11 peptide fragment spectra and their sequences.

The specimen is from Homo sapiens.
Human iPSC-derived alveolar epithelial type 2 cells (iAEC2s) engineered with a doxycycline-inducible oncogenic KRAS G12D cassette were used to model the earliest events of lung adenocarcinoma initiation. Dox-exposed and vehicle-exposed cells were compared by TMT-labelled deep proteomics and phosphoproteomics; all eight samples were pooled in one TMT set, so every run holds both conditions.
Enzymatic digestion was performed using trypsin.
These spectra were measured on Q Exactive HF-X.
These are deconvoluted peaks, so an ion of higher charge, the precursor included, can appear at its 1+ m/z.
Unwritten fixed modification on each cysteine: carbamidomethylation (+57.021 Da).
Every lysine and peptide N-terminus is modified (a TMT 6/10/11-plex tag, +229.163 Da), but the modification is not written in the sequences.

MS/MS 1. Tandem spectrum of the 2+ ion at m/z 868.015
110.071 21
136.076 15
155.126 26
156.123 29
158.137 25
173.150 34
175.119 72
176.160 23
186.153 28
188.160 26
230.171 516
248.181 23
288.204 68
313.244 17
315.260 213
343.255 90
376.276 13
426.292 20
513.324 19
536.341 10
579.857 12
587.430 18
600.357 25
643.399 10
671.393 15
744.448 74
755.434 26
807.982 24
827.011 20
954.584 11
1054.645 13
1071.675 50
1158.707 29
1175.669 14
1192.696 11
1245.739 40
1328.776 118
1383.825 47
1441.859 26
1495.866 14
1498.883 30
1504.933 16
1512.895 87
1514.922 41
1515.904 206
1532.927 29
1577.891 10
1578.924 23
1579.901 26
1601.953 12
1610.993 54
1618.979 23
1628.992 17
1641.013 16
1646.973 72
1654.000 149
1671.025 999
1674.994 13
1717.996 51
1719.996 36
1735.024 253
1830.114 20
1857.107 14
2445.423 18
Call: IM[Oxidation]SSPLSKELR [90%]
Matched intensity: 39%
Annotation: {"175.12": "y1", "288.20": "y2", "1071.68": "y7", "536.34": "y7++", "1158.71": "y8", "579.86": "y8++", "1245.74": "y9", "343.26": "b1", "1054.65": "y7-NH3", "1328.78": "y10-CH4SO", "426.29": "b2-CH4SO", "513.32": "b3-CH4SO", "600.36": "b4-CH4SO", "1383.83": "b9-CH4SO", "315.26": "a1", "1735.02": "precursor", "230.17": "cleaved tag"}

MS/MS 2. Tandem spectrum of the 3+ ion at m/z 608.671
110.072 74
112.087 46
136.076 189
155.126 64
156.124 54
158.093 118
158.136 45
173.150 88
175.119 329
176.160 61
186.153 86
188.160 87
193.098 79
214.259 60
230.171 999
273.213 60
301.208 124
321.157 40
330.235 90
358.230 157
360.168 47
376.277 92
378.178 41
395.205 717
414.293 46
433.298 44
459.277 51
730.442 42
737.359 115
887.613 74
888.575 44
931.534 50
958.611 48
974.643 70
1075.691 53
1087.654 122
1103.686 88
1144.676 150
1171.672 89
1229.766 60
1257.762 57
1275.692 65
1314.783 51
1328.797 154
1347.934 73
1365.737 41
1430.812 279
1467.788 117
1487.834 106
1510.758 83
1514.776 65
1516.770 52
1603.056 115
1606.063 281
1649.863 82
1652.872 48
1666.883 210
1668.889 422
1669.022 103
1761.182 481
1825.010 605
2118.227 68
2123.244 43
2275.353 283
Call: QTAKAEGLGDGYR [99%]
Matched intensity: 39%; Protein: Adenosine 5'-monophosphoramidase HINT2 (HINT2, Q9BX68)
Annotation: {"175.12": "y1", "395.21": "y3", "737.36": "y7", "1365.74": "y11", "358.23": "b1", "459.28": "b2", "958.61": "b5", "1087.65": "b6", "1144.68": "b7", "1257.76": "b8", "1314.78": "b9", "158.09": "y1-NH3", "321.16": "y2-NH3", "378.18": "y3-NH3", "330.24": "a1", "1229.77": "a8", "112.09": "R-NH3 immonium", "136.08": "Y immonium", "230.17": "cleaved tag"}

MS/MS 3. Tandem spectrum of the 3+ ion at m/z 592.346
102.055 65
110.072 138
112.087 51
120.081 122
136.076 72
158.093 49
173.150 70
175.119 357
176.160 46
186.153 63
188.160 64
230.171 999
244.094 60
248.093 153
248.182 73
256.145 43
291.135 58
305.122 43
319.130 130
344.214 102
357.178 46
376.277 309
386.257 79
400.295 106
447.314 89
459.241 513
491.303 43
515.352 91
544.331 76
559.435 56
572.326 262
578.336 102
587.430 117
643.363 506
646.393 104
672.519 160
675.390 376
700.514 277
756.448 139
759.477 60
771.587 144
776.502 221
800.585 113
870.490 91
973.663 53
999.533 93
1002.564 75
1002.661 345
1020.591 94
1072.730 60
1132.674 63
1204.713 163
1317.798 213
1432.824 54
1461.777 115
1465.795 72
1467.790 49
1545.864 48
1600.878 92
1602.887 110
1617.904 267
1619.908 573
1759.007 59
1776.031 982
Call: NDIAINELMKR [99%]
Matched intensity: 38%; Protein: 26S proteasome non-ATPase regulatory subunit 7 (PSMD7, P51665)
Annotation: {"175.12": "y1", "776.50": "y4", "1132.67": "y7", "344.21": "b1", "459.24": "b2", "572.33": "b3", "643.36": "b4", "756.45": "b5", "870.49": "b6", "999.53": "b7", "158.09": "y1-NH3", "515.35": "y2-NH3", "646.39": "y3-NH3", "759.48": "y4-NH3", "1002.56": "y6-NH3", "544.33": "a3", "357.18": "internal-INE", "102.06": "E immonium", "112.09": "R-NH3 immonium", "230.17": "cleaved tag"}

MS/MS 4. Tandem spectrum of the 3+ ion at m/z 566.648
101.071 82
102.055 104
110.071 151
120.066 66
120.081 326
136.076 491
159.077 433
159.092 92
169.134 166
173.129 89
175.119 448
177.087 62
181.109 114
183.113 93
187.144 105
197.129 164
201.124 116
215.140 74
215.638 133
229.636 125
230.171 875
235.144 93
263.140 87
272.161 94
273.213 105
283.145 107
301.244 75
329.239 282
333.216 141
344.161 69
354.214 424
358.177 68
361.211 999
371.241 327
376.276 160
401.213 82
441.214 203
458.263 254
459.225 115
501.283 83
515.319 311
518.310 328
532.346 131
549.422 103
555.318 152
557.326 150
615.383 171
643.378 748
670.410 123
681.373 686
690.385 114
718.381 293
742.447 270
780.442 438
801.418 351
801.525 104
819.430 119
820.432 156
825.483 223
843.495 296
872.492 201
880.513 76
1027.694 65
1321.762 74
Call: MPPYTVVYFPVR [99%]
Matched intensity: 57%; Protein: Glutathione S-transferase P (GSTP1, P09211)
Annotation: {"175.12": "y1", "371.24": "y3", "518.31": "y4", "681.37": "y5", "780.44": "y6", "361.21": "b1", "458.26": "b2", "555.32": "b3", "718.38": "b4", "819.43": "b5", "354.21": "y3-NH3", "501.28": "y4-NH3", "801.42": "b5-H2O", "333.22": "a1", "690.39": "a4", "169.13": "internal-PV-CO", "173.13": "internal-TV-CO", "183.11": "internal-TV-H2O", "197.13": "internal-PV", "201.12": "internal-TV", "235.14": "internal-VY-CO", "263.14": "internal-VY", "358.18": "internal-PPY", "459.23": "internal-PPYT", "120.08": "F immonium", "136.08": "Y immonium", "230.17": "cleaved tag"}

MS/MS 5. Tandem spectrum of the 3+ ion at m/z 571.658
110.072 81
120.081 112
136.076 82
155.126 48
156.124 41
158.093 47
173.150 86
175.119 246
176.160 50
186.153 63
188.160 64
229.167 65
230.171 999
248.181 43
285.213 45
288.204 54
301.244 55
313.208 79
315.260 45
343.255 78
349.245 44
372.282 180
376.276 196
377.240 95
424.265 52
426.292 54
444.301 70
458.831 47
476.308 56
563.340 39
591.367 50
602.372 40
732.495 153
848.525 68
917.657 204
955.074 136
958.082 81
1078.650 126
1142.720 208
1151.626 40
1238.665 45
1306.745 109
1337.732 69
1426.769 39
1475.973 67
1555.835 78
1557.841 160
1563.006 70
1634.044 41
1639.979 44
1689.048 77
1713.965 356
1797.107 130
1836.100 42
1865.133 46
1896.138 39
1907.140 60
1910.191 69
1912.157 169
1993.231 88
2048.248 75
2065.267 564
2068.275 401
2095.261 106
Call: FVSTSDDKSLR [90%]
Matched intensity: 26%; Protein: Pre-mRNA-processing factor 17 (CDC40, O60508)
Annotation: {"175.12": "y1", "288.20": "y2", "732.50": "y4", "424.27": "y5++", "377.24": "b1", "476.31": "b2", "563.34": "b3", "158.09": "y1-NH3", "349.25": "a1", "120.08": "F immonium", "230.17": "cleaved tag"}

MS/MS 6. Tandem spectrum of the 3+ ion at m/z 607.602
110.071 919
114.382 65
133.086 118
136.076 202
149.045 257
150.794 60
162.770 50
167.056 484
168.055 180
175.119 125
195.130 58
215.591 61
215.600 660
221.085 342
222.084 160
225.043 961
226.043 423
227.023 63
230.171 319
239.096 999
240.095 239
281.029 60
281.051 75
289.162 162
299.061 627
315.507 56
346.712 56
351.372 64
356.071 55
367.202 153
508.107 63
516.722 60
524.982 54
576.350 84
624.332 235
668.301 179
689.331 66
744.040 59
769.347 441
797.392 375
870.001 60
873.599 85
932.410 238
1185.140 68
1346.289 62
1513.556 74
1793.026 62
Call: M[Oxidation]M[Oxidation]NGGHYTYSENR [90%]
Matched intensity: 25%; Protein: Parkinson disease protein 7 (PARK7, Q99497)
Annotation: {"175.12": "y1", "289.16": "y2", "668.30": "y5", "769.35": "y6", "932.41": "y7", "110.07": "H immonium", "136.08": "Y immonium", "230.17": "cleaved tag"}

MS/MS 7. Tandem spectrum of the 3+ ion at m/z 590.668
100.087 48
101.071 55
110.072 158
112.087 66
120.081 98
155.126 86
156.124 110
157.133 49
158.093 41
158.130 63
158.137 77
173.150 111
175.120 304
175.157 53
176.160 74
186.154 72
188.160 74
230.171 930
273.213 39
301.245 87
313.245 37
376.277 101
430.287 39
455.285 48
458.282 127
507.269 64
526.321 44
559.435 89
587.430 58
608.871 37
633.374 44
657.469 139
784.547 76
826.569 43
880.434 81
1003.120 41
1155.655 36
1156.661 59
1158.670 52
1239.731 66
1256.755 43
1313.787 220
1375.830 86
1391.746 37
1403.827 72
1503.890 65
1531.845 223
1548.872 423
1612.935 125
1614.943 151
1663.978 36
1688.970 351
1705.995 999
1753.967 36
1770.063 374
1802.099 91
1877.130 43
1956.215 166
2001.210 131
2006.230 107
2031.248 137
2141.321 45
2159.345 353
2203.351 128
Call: KM[Oxidation]RPFEGFQR [90%]
Matched intensity: 23%; Protein: Heterogeneous nuclear ribonucleoprotein U-like protein 1 (HNRNPUL1, Q9BUJ2)
Annotation: {"175.12": "y1", "507.27": "y4", "880.43": "y7", "587.43": "b1", "158.09": "y1-NH3", "826.57": "b3-CH4SO", "1256.76": "b7-CH4SO", "1403.83": "b8-CH4SO", "559.44": "a1", "101.07": "Q immonium", "112.09": "R-NH3 immonium", "120.08": "F immonium", "230.17": "cleaved tag"}

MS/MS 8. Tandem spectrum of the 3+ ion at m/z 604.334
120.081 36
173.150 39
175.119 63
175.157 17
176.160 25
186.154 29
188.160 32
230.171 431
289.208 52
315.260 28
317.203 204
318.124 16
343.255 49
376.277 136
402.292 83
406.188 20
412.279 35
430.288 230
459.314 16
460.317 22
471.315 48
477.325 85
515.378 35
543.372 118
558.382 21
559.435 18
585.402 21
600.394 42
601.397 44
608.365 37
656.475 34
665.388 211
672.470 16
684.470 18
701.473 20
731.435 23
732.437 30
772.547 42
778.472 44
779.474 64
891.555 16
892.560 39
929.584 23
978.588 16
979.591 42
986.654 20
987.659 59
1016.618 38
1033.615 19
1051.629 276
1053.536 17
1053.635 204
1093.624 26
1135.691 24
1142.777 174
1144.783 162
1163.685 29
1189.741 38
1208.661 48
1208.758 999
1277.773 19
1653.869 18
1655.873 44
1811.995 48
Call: KNVESFLEACR [90%]
Matched intensity: 15%; Protein: Leucine-rich repeat and calponin homology domain-containing protein 4 (LRCH4, O75427)
Annotation: {"175.12": "y1", "406.19": "y3", "701.47": "b2", "929.58": "b4", "1016.62": "b5", "1163.69": "b6", "318.12": "y2-NH3", "559.44": "a1", "772.55": "a3", "1135.69": "a6", "120.08": "F immonium", "230.17": "cleaved tag"}

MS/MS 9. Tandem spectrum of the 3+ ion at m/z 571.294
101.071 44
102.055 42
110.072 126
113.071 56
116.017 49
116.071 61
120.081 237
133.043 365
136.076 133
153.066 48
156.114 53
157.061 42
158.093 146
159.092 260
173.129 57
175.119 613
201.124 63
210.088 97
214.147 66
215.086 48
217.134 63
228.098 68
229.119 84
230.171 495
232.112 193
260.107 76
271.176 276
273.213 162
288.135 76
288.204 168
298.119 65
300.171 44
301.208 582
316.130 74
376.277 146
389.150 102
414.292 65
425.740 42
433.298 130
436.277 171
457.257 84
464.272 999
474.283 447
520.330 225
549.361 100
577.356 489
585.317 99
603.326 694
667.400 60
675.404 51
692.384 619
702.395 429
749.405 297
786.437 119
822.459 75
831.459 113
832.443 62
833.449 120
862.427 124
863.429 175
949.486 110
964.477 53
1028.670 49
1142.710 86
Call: AYLDGTCVEWLR [99%]
Matched intensity: 76%; Protein: HLA class I histocompatibility antigen, A alpha chain (HLA-A, P04439)
Annotation: {"175.12": "y1", "288.20": "y2", "474.28": "y3", "603.33": "y4", "702.40": "y5", "862.43": "y6", "301.21": "b1", "464.27": "b2", "577.36": "b3", "692.38": "b4", "749.41": "b5", "158.09": "y1-NH3", "271.18": "y2-NH3", "457.26": "y3-NH3", "585.32": "y4-H2O", "832.44": "b6-H2O", "273.21": "a1", "436.28": "a2", "549.36": "a3", "201.12": "internal-LD-CO", "229.12": "internal-LD", "232.11": "internal-CV-CO", "260.11": "internal-CV", "288.14": "internal-EW-CO", "298.12": "internal-EW-H2O", "300.17": "internal-WL", "316.13": "internal-EW", "389.15": "internal-CVE", "102.06": "E immonium", "133.04": "C(cam) immonium", "136.08": "Y immonium", "159.09": "W immonium", "230.17": "cleaved tag"}

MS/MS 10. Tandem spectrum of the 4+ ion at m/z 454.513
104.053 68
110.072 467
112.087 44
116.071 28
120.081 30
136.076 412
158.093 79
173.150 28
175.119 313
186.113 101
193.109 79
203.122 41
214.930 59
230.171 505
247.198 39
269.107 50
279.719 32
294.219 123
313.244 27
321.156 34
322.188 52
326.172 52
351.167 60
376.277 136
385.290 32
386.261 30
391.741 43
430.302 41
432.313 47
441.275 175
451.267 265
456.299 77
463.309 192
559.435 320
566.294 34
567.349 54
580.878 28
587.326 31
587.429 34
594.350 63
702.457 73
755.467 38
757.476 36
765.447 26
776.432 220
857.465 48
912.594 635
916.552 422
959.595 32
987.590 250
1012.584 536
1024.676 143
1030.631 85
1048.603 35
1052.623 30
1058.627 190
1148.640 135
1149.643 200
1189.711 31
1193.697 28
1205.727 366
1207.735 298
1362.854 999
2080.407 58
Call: KDVDAAYMSK [99%]
Matched intensity: 31%; Protein: Keratin, type II cytoskeletal 7 (KRT7, P08729)
Annotation: {"376.28": "y1", "463.31": "y2", "594.35": "y3", "587.43": "b1", "294.22": "b1++", "702.46": "b2", "916.55": "b4", "987.59": "b5", "1058.63": "b6", "559.44": "a1", "959.60": "a5", "1030.63": "a6", "104.05": "M immonium", "136.08": "Y immonium", "230.17": "cleaved tag"}

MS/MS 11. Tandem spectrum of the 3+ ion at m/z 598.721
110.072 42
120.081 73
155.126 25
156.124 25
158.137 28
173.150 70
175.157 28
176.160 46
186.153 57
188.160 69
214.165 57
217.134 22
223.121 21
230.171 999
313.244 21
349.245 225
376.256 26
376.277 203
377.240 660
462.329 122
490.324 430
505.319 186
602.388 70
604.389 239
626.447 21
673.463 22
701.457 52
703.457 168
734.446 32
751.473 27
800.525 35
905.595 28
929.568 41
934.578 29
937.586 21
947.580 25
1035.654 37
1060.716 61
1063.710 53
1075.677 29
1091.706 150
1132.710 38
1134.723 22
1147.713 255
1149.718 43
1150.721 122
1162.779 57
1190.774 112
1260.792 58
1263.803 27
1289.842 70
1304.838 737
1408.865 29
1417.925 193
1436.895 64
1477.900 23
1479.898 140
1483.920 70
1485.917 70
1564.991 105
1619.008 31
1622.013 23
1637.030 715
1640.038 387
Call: FLPFKVVEK [99%]
Matched intensity: 62%; Protein: Endoplasmic reticulum chaperone BiP (HSPA5, P11021)
Annotation: {"376.28": "y1", "505.32": "y2", "604.39": "y3", "703.46": "y4", "1060.72": "y5", "1304.84": "y7", "1417.93": "y8", "377.24": "b1", "490.32": "b2", "734.45": "b4", "1091.71": "b5", "1190.77": "b6", "1289.84": "b7", "349.25": "a1", "462.33": "a2", "1063.71": "a5", "1162.78": "a6", "602.39": "internal-PFK", "701.46": "internal-PFKV", "800.53": "internal-PFKVV", "929.57": "internal-PFKVVE", "120.08": "F immonium", "230.17": "cleaved tag"}